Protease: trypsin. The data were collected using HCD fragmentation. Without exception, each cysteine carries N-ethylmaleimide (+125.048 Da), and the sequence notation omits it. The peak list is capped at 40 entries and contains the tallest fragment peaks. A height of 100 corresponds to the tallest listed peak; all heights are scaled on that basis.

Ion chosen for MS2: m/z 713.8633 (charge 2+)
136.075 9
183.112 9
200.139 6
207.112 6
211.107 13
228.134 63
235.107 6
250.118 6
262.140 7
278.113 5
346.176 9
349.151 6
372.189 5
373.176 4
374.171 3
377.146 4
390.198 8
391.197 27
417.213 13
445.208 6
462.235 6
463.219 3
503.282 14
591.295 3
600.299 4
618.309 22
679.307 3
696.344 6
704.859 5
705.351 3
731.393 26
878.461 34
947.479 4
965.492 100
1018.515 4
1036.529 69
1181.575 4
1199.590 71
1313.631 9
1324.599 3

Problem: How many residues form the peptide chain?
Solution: Number of residues: 12.

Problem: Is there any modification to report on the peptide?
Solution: No.

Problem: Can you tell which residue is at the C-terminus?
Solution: K, that is, lysine.

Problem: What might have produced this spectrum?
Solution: LNYASFIDLQDK, 99%

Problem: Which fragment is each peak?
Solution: 136.075 = Imm-Y; 200.139 = a2; 207.112 = int YA-CO; 211.107 = b2-NH3; 228.134 = b2; 235.107 = int YA; 250.118 = int NY-CO; 262.140 = y2; 278.113 = int NY; 349.151 = int NYA; 372.189 = y3-H2O; 374.171 = b3-NH3; 390.198 = y3; 391.197 = b3; 445.208 = b4-NH3; 462.235 = b4; 463.219 = int SFID; 503.282 = y4; 591.295 = y10-H2O++; 600.299 = y10++; 618.309 = y5; 679.307 = b6-NH3; 704.859 = p-H2O++; 705.351 = p-NH3++; 731.393 = y6; 878.461 = y7; 947.479 = y8-H2O; 965.492 = y8; 1018.515 = y9-H2O; 1036.529 = y9; 1181.575 = y10-H2O; 1199.590 = y10; 1313.631 = y11